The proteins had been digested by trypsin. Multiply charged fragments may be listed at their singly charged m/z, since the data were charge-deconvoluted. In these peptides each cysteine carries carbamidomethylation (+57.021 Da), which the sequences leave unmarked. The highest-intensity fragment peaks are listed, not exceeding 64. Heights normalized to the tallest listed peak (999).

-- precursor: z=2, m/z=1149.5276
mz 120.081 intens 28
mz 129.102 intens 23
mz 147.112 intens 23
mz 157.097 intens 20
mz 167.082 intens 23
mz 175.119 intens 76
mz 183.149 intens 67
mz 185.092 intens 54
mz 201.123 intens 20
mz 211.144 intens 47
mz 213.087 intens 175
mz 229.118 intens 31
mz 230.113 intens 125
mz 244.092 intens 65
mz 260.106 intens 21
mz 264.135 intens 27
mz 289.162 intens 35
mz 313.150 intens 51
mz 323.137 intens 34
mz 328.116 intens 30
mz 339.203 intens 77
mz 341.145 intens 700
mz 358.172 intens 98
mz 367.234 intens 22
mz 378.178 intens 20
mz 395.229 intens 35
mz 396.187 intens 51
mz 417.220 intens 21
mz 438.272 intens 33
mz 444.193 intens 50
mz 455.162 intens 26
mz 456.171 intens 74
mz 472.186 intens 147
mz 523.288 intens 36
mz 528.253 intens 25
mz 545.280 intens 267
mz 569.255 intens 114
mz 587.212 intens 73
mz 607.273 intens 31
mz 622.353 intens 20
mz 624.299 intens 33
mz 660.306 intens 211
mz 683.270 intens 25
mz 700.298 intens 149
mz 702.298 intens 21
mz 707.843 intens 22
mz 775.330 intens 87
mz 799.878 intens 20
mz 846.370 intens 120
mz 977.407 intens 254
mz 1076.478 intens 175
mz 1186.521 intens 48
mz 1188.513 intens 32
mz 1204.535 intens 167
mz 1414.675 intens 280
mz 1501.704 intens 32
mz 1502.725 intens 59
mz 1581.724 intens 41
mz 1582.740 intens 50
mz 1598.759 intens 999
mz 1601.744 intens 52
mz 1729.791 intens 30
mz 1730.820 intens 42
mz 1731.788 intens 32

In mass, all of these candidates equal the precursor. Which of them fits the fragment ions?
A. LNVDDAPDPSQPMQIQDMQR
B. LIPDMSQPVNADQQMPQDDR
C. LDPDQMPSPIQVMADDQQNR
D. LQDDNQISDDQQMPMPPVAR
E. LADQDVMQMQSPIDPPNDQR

The answer is LDPDQMPSPIQVMADDQQNR, option C.

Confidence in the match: confident
Annotated peaks:
PS-CO internal: 157.097
PS-H2O internal: 167.082
y1: 175.119
PI-CO internal: 183.149
PS internal: 185.092
a2: 201.123
PI internal: 211.144
DP internal: 213.087
b2: 229.118
DQ internal: 244.092
QM internal: 260.106
y2: 289.162
DPD internal: 328.116
PIQ internal: 339.203
PDQ internal: 341.145
PSPI internal: 395.229
y3: 417.220
PIQV internal: 438.272
QMPS internal: 444.193
DPDQ internal: 456.171
PDQM internal: 472.186
PSPIQ internal: 523.288
y4-NH3: 528.253
y4: 545.280
b5: 569.255
PSPIQV internal: 622.353
y5: 660.306
b6-NH3: 683.270
b6: 700.298
y12(2+): 707.843
y6: 775.330
y14(2+): 799.878
y7: 846.370
y8: 977.407
y9: 1076.478
y10-H2O: 1186.521
y10: 1204.535
y12: 1414.675
y13: 1501.704
y14-NH3: 1581.724
y14-NH3+i: 1582.740
y14: 1598.759
y15: 1729.791